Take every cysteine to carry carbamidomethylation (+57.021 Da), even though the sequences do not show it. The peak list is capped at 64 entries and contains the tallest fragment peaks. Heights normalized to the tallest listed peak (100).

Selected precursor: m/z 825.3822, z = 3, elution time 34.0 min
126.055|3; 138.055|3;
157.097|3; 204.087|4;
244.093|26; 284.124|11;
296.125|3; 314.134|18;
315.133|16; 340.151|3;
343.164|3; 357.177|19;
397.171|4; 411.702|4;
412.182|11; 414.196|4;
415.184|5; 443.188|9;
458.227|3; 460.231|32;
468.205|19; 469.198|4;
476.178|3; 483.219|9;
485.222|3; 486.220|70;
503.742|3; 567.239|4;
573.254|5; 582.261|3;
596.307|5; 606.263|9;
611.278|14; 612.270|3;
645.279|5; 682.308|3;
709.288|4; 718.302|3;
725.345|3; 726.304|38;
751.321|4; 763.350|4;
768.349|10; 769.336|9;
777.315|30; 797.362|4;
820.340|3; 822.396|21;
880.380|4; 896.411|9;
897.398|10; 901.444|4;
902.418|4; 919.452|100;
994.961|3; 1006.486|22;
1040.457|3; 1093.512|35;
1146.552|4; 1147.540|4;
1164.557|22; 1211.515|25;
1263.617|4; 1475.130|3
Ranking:
1. PTDTAPGEQAQDVASSPPESSFQK, probability 99%
Mods: none | Calculated monoisotopic mass: 2473.1245 Da | Backbone bonds with an ion: 13 of 23 | Precursor neutral mass: 2473.125 Da | Order taken from the database: P1-D3, P6-E8, A10-D12, S20-K24
Fragment assignments: 244.09: int. QD, 284.12: int. PGE, 296.13: b_3-H2O, 314.13: b_3, 397.17: b_4-H2O, 411.70: y_7++, 412.18: int. PGEQ, 414.20: int. AQDV, 415.18: b_4, 443.19: int. QAQD, 458.23: a_5, 460.23: y_8++, 468.21: b_5-H2O, 483.22: int. PGEQA, 486.22: b_5, 503.74: y_9++, 596.31: y_5, 611.28: int. PGEQAQ, 725.35: y_6, 751.32: b_8-H2O, 769.34: b_8, 822.40: y_7, 897.40: b_9, 901.44: y_8-H2O, 902.42: y_8-NH3, 919.45: y_8, 994.96: y_19++, 1006.49: y_9, 1093.51: y_10, 1146.55: y_11-H2O, 1147.54: y_11-NH3, 1164.56: y_11, 1211.52: b_12, 1263.62: y_12

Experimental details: Biological source: Homo sapiens. Fragmentation was done with HCD.